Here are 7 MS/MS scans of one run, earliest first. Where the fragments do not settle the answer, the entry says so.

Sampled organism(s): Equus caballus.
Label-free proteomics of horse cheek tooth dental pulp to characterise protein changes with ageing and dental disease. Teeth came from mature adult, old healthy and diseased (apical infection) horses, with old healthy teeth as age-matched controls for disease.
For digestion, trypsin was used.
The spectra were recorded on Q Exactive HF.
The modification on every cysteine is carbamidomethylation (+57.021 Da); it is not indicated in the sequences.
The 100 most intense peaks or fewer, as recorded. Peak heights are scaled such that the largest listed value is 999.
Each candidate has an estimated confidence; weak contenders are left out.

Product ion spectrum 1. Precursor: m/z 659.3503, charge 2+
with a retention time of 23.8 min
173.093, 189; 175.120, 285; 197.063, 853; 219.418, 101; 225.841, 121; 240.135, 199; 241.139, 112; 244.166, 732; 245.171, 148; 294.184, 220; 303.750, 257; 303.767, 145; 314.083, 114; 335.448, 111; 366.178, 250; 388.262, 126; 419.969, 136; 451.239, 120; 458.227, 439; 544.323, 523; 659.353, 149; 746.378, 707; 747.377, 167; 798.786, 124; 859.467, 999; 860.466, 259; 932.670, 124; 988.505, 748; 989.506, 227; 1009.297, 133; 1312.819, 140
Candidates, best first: {"AEKELSDQIQR via the M+1 peak": 0.99}
Modifications: none
Molecular formula: C54H93N17O21
Bonds covered: 5 of 10
Protein match: Ezrin (EZR, F7BPT4)
Order taken from the database: A1-K3, S6-D7, Q8-Q10
Identified fragments:
ion	m/z
a2	173.093
y1	175.120
b4	458.227
y4	544.323
y6	746.378
y6 isotope	747.377
y7	859.467
y7 isotope	860.466
y8	988.505
y8 isotope	989.506

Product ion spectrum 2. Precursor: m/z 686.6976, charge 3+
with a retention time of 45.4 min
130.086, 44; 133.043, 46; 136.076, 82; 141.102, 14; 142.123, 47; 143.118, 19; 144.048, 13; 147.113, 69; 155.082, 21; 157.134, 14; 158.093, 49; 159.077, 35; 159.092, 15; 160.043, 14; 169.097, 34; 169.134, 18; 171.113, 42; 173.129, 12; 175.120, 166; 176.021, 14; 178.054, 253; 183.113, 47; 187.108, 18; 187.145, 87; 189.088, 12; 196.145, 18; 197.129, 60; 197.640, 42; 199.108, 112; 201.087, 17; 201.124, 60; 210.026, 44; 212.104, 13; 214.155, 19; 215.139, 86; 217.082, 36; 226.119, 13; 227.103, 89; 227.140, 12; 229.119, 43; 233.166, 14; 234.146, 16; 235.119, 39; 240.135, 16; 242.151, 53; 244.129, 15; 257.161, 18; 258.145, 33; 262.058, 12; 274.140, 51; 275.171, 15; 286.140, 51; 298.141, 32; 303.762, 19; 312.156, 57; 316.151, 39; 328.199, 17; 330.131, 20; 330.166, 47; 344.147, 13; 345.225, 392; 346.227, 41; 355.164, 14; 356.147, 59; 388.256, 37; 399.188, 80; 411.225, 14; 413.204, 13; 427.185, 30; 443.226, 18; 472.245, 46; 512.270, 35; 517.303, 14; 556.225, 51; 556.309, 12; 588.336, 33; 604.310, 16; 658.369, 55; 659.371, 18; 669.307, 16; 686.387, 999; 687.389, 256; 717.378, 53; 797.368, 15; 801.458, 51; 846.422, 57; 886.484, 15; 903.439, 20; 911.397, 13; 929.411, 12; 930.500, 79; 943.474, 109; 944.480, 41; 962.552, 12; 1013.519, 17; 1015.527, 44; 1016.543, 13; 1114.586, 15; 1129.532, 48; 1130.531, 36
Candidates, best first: {"ITDVTLKDEVPEEAELQK via the M+1 peak": 0.99}
Modifications: none
Molecular formula: C89H149N21O34
Bonds covered: 12 of 17
Protein match: A-kinase anchoring protein 12 (AKAP12, A0A3Q2H659)
Order taken from the database: I1-T2, V4-D8
Identified fragments:
ion	m/z
y1-NH3	130.086
y1	147.113
a2	187.145
b2-H2O	197.129
b2	215.139
y2-H2O	257.161
y2-NH3	258.145
y2	275.171
int(TDV-H2O)	298.141
b3-H2O	312.156
int(TDV)	316.151
int(EEA)	330.131
b3	330.166
int(DEV)	344.147
int(PEE)	356.147
y3	388.256
b4-H2O	411.225
int(PEEA)	427.185
y8^2+	472.245
b5-H2O	512.270
y4	517.303
int(PEEAE)	556.225
y5	588.336
int(PEEAEL)	669.307
y6	717.378
y7	846.422
b8	886.484
y8	943.474
y8 isotope	944.480
b9	1015.527
b10	1114.586

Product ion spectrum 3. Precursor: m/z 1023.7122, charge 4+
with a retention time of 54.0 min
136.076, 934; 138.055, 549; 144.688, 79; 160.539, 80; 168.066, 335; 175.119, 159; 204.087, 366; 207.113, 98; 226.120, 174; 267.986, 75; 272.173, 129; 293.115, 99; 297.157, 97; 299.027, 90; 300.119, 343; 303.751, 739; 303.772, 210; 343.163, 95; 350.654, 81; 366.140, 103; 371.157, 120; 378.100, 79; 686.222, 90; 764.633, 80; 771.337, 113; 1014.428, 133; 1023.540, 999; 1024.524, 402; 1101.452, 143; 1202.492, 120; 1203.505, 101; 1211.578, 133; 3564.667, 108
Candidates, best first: {"SPDAPTYGYETAERIPGTPQASAYAYETSDQCYTAEK via the M+3 peak": 0.60}
Identified fragments:
ion	m/z
imm(Y)	136.076
int(PQA)	297.157
b3	300.119
a4	343.163
b4	371.157
y6	771.337
y8	1014.428
y9	1101.452
y10	1202.492
y10 isotope	1203.505

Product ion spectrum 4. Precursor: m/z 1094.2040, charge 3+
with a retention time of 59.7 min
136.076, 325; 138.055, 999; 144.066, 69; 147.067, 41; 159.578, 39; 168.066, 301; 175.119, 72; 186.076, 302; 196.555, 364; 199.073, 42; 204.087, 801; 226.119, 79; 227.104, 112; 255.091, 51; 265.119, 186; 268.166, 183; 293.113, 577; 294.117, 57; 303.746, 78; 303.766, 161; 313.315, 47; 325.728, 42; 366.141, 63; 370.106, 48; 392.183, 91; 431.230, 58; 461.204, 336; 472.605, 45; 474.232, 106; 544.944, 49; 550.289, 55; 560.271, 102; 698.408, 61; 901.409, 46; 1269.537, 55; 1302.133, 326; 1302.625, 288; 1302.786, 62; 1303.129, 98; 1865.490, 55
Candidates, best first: {"YEVSVVPEYFSGPGSPLTGNAATEEVRGNPR via the M+1 peak": 0.60}
Identified fragments:
ion	m/z
imm(Y)	136.076
y1	175.119
a2	265.119
b2	293.113
b2 isotope	294.117
b3	392.183
b4-H2O	461.204
b5-H2O	560.271
y6	698.408
y25^2+	1302.133
y25^2+ isotope	1302.625
y25^2+ 2nd isotope	1303.129

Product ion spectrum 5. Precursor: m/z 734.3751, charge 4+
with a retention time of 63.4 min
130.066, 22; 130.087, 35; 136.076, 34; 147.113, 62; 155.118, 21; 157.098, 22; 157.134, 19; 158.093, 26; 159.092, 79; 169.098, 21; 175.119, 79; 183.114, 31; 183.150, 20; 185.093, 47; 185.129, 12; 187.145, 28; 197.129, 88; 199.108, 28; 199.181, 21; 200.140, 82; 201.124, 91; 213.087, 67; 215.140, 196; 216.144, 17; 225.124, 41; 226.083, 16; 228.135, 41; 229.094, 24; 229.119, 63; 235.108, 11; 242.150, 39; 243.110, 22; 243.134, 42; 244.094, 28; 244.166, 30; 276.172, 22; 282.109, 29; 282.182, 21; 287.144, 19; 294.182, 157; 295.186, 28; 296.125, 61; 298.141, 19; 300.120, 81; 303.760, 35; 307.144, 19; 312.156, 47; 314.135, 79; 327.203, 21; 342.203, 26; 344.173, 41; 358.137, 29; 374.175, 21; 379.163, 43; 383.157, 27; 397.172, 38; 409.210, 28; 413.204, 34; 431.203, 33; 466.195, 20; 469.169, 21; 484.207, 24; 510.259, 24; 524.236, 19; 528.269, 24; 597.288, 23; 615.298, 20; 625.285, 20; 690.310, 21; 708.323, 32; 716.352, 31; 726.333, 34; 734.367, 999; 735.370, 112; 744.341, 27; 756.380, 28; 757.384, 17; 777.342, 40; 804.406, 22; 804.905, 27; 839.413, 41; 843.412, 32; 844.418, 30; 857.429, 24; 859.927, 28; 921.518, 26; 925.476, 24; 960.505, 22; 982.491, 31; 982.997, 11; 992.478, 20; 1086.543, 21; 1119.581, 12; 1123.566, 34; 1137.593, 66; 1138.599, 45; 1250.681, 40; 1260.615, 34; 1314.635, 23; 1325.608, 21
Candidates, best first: {"EISPDTTLLDLQNNEISELRKDDFK via the M+1 peak": 0.75}
Identified fragments:
ion	m/z
y1-NH3	130.087
y1	147.113
a2	215.140
a2 isotope	216.144
b2-H2O	225.124
b2	243.134
y2-H2O	276.172
int(SPD-H2O)	282.109
y2	294.182
y2 isotope	295.186
int(PDT-H2O)	296.125
int(SPD)	300.120
b3-H2O	312.156
int(PDT)	314.135
int(LLD)	342.203
int(NNE)	358.137
y3	409.210
int(ISPD)	413.204
y4	524.236
int(PDTTL)	528.269
b6-H2O	625.285
a7	716.352
b7-H2O	726.333
b7	744.341
y13^2+	804.406
y13^2+ isotope	804.905
b8-H2O	839.413
b8	857.429
y14-NH3^2+	859.927
y7	921.518
y16^2+	982.491
y16^2+ isotope	982.997
y9-H2O	1119.581
y9	1137.593
y9 isotope	1138.599
y10	1250.681

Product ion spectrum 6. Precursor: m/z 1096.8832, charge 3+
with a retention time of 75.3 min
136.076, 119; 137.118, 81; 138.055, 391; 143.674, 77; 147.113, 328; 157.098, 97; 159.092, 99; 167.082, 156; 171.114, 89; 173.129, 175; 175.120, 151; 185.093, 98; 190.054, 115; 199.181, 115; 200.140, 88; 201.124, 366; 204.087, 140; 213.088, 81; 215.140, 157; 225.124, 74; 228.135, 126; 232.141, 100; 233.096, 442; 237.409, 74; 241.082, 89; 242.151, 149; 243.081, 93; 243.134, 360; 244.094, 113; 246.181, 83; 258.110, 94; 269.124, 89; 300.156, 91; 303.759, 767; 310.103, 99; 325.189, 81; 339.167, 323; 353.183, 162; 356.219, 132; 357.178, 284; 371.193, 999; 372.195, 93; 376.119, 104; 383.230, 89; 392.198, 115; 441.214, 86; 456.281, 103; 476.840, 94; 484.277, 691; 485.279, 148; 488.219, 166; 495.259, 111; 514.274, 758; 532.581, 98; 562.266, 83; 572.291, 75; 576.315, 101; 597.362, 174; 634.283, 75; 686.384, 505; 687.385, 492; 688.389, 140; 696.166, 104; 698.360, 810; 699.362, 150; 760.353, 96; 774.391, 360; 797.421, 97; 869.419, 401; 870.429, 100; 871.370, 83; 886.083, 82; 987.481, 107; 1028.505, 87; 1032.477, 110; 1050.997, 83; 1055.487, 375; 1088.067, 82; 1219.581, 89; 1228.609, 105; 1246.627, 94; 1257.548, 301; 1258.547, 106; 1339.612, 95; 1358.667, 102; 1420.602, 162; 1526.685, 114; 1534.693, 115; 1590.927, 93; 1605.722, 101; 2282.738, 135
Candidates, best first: {"LEQLIPDTPYSVNIVALYSDGEGNPSPGQGR via the M+2 peak": 0.75, "LEQLIPDTPYSVN[Deamidated]IVALYSDGEGNPSPGQGR via the M+1 peak": 0.15}
Protein match: Collagen alpha-1(XII) chain (COL12A1, A0A3Q2HPX3)
Identified fragments for the first candidate:
ion	m/z
imm(Y)	136.076
y1	175.120
a2	215.140
b2-H2O	225.124
y2	232.141
b2	243.134
int(GEG)	244.094
int(GNP)	269.124
int(PSPG)	339.167
b3-H2O	353.183
b3	371.193
b3 isotope	372.195
a4	456.281
b4	484.277
b4 isotope	485.279
y5	514.274
b5	597.362
y7	698.360
y7 isotope	699.362
y9	869.419
y9 isotope	870.429
y11	1055.487
y13	1257.548
y13 isotope	1258.547
y14	1420.602

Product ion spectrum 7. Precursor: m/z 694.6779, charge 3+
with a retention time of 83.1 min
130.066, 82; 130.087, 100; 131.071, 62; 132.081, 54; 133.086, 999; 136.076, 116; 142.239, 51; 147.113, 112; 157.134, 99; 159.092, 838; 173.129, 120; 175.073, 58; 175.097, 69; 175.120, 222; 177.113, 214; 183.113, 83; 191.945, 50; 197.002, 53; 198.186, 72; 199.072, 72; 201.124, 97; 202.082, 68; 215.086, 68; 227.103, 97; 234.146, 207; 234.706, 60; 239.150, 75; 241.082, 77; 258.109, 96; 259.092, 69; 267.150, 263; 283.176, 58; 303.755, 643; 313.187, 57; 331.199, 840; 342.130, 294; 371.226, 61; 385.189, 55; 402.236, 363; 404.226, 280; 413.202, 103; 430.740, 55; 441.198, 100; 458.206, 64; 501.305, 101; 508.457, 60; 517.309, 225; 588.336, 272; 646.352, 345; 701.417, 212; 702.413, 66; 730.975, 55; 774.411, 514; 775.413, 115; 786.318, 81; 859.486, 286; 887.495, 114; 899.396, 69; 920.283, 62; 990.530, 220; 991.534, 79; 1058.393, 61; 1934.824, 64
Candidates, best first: {"DSWNSGIMTVMSALSVAPSK via the M+1 peak": 0.90}
Modifications: none
Molecular formula: C89H145N23O30S2
Bonds covered: 9 of 19
Protein match: MICOS complex subunit MIC13 (MICOS13, F6R4Q2)
Order taken from the database: D1-V10, S12-A13
Identified fragments:
ion	m/z
y1-NH3	130.087
y1	147.113
imm(W)	159.092
a2	175.073
y2	234.146
y3-H2O	313.187
y3	331.199
y4	402.236
y5	501.305
y6	588.336
y7	701.417
y9	859.486
y10	990.530
y10 isotope	991.534